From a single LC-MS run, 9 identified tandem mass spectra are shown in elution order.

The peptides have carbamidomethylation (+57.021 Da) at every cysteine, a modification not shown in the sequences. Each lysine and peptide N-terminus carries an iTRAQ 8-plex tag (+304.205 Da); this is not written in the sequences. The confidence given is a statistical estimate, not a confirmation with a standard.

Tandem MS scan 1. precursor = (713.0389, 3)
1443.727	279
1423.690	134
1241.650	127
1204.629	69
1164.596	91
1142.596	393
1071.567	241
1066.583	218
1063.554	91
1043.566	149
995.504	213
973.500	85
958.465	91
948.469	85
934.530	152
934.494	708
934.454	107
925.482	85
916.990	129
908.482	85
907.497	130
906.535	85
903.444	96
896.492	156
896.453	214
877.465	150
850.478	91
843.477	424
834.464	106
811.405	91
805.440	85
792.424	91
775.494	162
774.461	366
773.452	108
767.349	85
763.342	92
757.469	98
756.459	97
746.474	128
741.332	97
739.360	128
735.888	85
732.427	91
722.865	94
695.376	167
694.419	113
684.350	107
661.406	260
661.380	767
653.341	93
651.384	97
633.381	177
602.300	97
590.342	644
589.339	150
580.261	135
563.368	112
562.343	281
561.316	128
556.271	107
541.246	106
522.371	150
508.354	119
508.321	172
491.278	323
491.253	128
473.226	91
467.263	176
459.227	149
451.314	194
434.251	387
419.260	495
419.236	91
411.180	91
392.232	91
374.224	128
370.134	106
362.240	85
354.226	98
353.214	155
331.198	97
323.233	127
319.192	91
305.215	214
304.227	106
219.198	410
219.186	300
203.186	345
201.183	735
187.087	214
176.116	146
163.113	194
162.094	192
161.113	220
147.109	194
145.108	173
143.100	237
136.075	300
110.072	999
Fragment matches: 110.072 = imm. H | 661.380 = b4 | 934.494 = b6 | 590.342 = b3 | 1142.596 = b8 | 434.251 = b1 | 774.461 = b5 | 491.278 = b2 | 562.343 = a3 | 1443.727 = b11 | 1071.567 = b7 | 1066.583 = y8 | 896.453 = y6 | 451.314 = y1 | 633.381 = a4 | 746.474 = a5 | 1241.650 = b9 | 756.459 = b5-18 | 411.180 = int LCH
Plausible peptides:
1. EGVALCHAVSDADGK [confident, 99%]
Bonds covered: 11 of 14

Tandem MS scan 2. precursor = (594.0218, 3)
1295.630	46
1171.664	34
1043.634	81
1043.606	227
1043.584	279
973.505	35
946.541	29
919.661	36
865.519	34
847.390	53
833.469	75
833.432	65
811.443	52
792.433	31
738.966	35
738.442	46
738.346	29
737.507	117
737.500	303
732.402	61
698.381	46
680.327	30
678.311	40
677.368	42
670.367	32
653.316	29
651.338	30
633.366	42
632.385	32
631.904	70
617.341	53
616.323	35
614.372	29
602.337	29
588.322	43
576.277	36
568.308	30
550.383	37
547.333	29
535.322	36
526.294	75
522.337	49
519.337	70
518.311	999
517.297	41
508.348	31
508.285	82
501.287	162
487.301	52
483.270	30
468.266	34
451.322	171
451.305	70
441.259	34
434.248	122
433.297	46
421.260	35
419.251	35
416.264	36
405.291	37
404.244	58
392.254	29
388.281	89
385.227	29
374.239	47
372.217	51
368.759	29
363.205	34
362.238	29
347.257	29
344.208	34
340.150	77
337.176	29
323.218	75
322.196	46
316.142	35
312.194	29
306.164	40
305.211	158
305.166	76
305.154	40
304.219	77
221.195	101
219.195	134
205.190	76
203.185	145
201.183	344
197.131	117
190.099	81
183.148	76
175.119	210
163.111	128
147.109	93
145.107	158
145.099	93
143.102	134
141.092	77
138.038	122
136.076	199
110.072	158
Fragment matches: 518.311 = y4 | 1043.584 = y9 | 175.119 = y1 | 501.287 = y4-17 | 305.211 = intact tag | 737.507 = b1 | 305.166 = y2-17 | 631.904 = b6(2+) | 732.402 = y6 | 919.661 = a3 | 421.260 = y3 | 312.194 = int PLT | 946.541 = y8
Plausible peptides:
1. KPLTVDPVFR [probable, 95%]
Bonds covered: 6 of 9

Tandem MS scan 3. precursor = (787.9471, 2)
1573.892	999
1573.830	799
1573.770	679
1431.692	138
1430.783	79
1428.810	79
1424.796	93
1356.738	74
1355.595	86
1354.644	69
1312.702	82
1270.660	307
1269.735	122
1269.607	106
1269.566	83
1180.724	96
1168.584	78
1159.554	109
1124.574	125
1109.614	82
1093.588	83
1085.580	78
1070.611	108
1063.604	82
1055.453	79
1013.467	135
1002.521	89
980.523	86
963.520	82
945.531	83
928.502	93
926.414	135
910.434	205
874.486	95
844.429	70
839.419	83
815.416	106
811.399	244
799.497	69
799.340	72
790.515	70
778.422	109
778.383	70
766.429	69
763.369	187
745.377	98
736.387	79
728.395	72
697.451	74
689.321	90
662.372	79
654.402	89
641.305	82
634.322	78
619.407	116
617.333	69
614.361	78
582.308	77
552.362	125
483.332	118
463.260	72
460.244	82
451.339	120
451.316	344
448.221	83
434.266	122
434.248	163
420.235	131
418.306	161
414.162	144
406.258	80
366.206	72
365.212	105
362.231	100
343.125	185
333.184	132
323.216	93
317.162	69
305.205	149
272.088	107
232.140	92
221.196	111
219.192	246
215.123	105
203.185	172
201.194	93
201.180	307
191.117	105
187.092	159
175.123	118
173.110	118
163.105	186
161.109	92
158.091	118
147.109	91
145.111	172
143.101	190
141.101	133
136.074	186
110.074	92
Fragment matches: 451.316 = y1 | 910.434 = b5 | 763.369 = b4 | 434.248 = b1 | 1124.574 = b7 | 552.362 = y2 | 1070.611 = y6 | 745.377 = b4-18 | 406.258 = a1 | 634.322 = b3
Plausible peptides:
1. EAEEFLTK [probable, 90%]
Bonds covered: 7 of 7

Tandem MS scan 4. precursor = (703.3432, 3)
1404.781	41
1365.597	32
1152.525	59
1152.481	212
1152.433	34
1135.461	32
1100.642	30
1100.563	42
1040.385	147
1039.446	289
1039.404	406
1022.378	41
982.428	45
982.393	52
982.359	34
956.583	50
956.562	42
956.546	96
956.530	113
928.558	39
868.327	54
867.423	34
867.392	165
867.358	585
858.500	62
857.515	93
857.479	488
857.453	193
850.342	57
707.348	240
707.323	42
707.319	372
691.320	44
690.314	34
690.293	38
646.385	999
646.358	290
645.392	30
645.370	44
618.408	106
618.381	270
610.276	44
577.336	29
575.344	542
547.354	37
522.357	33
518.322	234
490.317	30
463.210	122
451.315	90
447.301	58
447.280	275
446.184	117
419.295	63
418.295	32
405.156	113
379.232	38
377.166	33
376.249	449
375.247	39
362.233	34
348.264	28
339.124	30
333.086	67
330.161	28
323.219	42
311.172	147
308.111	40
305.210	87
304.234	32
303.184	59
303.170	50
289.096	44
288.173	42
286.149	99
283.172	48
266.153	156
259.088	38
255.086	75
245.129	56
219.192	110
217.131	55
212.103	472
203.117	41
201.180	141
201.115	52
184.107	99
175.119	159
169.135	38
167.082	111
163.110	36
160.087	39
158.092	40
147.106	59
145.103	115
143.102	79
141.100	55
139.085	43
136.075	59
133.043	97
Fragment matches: 646.385 = b5 | 867.358 = y6 | 575.344 = b4 | 857.479 = b7 | 212.103 = int PN | 376.249 = b1 | 1039.404 = y8 | 447.280 = b2 | 518.322 = b3 | 1152.481 = y9 | 175.119 = y1 | 311.172 = int PNV | 463.210 = y3 | 446.184 = y3-17 | 405.156 = int CPF | 286.149 = y2-17 | 184.107 = int PN-28 | 133.043 = imm. C(cam) | 956.546 = b8 | 305.210 = intact tag | 333.086 = int GDC | 419.295 = a2 | 303.184 = y2 | 850.342 = y6-17 | 245.129 = int PF | 217.131 = int PF-28 | 982.393 = y7 | 289.096 = int CQ | 610.276 = y4 | 707.323 = y5 | 1022.378 = y8-17 | 158.092 = y1-17 | 690.293 = y5-17 | 1365.597 = y11 | 1135.461 = y9-17
Plausible peptides:
1. AAAGAPNVLGDCPFCQR [confident, 99%]
Bonds covered: 16 of 16

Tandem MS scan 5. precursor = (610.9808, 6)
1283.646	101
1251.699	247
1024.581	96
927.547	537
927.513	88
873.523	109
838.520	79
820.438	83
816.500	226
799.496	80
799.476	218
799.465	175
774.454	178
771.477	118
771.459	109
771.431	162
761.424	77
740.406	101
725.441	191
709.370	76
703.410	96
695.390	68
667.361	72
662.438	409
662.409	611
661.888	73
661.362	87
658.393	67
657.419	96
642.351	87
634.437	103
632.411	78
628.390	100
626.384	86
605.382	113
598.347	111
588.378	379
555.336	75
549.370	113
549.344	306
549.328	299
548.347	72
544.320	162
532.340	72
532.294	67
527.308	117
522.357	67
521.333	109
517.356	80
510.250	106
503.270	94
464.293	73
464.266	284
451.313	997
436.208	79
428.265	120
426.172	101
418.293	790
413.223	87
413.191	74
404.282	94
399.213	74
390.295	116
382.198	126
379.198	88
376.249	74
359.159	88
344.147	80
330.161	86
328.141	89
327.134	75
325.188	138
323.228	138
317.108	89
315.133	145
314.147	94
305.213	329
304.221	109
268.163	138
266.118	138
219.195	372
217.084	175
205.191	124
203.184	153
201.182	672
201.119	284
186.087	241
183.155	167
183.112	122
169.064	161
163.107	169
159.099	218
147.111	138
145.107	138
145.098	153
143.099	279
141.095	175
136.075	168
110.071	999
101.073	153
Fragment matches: 110.071 = imm. H | 451.313 = y1 | 418.293 = b1 | 662.409 = b3 | 927.547 = b5 | 588.378 = y2 | 305.213 = intact tag | 549.344 = b2 | 464.266 = b5(2+) | 1251.699 = b9 | 186.087 = int GGA | 799.476 = b4 | 725.441 = y3 | 325.188 = int PLGG | 268.163 = int PLG | 390.295 = a1 | 521.333 = a2 | 510.250 = int MIHQ | 634.437 = a3 | 1024.581 = b6 | 314.147 = int QAN | 642.351 = y8(2+) | 820.438 = y11(2+) | 344.147 = int DID | 838.520 = y4 | 661.888 = b10(2+)
Plausible peptides:
1. IMIHQPLGGAQGGQTDIDIQANEMLHHK [confident, 99%]
Bonds covered: 14 of 27

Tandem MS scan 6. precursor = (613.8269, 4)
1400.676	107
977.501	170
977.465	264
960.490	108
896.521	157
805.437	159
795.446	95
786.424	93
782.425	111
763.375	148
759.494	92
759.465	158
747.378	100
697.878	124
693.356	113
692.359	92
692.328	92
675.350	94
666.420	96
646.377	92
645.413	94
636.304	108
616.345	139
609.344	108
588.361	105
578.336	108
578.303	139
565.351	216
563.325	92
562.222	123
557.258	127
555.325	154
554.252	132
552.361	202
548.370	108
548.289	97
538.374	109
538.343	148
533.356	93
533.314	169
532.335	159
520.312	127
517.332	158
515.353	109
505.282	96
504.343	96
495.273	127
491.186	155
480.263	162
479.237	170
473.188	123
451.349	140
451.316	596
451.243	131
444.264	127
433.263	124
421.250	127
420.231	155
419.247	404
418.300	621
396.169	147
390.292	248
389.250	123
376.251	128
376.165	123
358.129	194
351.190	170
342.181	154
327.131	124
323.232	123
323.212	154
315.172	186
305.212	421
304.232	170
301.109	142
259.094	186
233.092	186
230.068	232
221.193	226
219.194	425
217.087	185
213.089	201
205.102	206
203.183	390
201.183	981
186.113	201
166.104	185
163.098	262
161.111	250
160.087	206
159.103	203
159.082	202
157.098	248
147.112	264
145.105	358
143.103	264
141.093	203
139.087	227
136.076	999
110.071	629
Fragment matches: 136.076 = imm. Y | 110.071 = imm. H | 418.300 = b1 | 451.316 = y1 | 305.212 = intact tag | 390.292 = a1 | 479.237 = int PPFH | 759.465 = b4 | 896.521 = b5 | 342.181 = int PPF | 555.325 = b7(2+) | 538.343 = y2 | 578.303 = y7-18(2+) | 697.878 = b10(2+) | 782.425 = y4 | 515.353 = b2 | 960.490 = y14-18(2+) | 609.344 = precursor-18(4+)
Plausible peptides:
1. IPPFHVNIGDIYDESK [confident, 99%]
Bonds covered: 9 of 15

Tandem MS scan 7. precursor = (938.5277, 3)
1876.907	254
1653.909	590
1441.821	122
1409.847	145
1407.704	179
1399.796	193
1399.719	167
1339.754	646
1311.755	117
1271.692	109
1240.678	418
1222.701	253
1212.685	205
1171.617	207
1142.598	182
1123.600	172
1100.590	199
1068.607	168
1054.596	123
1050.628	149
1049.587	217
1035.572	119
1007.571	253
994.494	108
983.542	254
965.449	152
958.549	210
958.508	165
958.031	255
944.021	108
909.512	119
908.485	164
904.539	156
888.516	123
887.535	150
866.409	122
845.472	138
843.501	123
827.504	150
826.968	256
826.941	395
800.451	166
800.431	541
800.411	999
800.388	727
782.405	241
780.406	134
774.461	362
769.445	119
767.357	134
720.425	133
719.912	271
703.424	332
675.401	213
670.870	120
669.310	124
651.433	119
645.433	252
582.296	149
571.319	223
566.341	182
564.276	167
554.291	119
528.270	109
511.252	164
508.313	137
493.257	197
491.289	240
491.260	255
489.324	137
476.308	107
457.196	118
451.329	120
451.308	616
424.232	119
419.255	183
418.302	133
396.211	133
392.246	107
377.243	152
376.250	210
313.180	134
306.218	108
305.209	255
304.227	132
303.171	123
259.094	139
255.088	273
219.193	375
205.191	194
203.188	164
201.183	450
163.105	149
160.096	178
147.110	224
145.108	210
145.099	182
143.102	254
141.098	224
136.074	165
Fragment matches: 800.411 = y8 | 1339.754 = b9 | 1240.678 = b8 | 719.912 = b10(2+) | 826.968 = b12(2+) | 305.209 = intact tag | 958.031 = b14(2+) | 1007.571 = b15(2+) | 1222.701 = b8-18 | 782.405 = y8-18 | 571.319 = b7(2+) | 675.401 = b3 | 1123.600 = b7-18 | 136.074 = imm. Y | 908.485 = b13(2+) | 1054.596 = b6 | 769.445 = b11(2+) | 1311.755 = a9
Plausible peptides:
1. VRDHIESVVVVDYVVPPTQSASL [confident, 99%]
Bonds covered: 11 of 22

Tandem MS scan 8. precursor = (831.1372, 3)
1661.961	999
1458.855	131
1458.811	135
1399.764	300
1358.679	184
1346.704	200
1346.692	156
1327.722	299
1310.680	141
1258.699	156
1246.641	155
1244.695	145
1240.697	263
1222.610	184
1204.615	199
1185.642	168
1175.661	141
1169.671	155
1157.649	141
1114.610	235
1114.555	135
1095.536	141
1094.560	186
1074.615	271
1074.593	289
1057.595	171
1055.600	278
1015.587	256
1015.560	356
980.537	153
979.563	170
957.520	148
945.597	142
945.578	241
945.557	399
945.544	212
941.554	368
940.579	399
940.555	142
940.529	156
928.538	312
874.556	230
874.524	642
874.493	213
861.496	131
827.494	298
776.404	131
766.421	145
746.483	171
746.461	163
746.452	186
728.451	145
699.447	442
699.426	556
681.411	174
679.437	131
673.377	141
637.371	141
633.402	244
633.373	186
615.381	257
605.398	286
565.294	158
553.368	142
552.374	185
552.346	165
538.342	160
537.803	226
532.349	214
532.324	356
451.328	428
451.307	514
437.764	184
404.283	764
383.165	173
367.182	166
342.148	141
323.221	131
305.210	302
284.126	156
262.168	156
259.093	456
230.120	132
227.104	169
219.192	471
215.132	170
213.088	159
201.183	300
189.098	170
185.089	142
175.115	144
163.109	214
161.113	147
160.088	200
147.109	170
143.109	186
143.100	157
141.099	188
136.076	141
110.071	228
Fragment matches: 404.283 = b1 | 874.524 = b5 | 699.426 = y3 | 945.557 = b6 | 1015.560 = y6 | 928.538 = y5 | 305.210 = intact tag | 1399.764 = y10-18 | 827.494 = y4 | 605.398 = a3 | 1074.615 = b7 | 615.381 = b3-18 | 532.349 = b2 | 1346.704 = b10-17 | 552.374 = y2 | 681.411 = y3-18 | 1057.595 = b7-17 | 746.461 = b4 | 1258.699 = b9-18 | 980.537 = y15(2+) | 728.451 = b4-18 | 1175.661 = b8 | 1157.649 = b8-18 | 1458.811 = b11-18
Plausible peptides:
1. VQTLQAETTSLSTQFTK [confident, 99%]
Bonds covered: 12 of 16

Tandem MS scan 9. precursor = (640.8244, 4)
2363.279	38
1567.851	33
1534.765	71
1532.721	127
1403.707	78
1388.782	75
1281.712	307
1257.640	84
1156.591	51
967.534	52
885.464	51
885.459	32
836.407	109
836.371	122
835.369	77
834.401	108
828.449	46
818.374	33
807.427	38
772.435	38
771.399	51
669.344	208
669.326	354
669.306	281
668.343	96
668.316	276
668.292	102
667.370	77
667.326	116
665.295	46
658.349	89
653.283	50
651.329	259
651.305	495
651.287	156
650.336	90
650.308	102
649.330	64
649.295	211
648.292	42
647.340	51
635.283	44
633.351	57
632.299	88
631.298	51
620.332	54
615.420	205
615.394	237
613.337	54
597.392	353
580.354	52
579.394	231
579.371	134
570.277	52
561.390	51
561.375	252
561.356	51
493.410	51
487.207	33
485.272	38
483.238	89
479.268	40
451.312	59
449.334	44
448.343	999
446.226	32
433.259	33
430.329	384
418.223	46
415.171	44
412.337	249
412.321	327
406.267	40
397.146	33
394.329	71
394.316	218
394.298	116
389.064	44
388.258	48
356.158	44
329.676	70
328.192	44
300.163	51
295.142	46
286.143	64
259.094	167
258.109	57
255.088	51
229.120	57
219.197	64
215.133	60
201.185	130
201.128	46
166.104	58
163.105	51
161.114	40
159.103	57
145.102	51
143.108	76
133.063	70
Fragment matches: 1532.721 = b12 | 658.349 = b3 | 1257.640 = b10-18 | 1403.707 = b11 | 133.063 = y1 | 329.676 = b3(2+) | 229.120 = y2-17 | 885.464 = b6 | 1156.591 = b9-18 | 828.449 = b5 | 406.267 = b1
Plausible peptides:
1. THDLGGTSTTQEVVDAVLDALN [probable, 90%]
Bonds covered: 7 of 21

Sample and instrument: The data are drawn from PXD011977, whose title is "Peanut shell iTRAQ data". organism=Arachis hypogaea. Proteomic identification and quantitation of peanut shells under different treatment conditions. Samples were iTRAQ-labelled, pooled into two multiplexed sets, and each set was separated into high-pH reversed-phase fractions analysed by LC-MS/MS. Sample details: run type: fraction series; material: shell; extract: high-pH reversed-phase peptide fraction; itraq channels: mixed treatment conditions. enzyme=trypsin. These spectra were measured on TripleTOF 5600.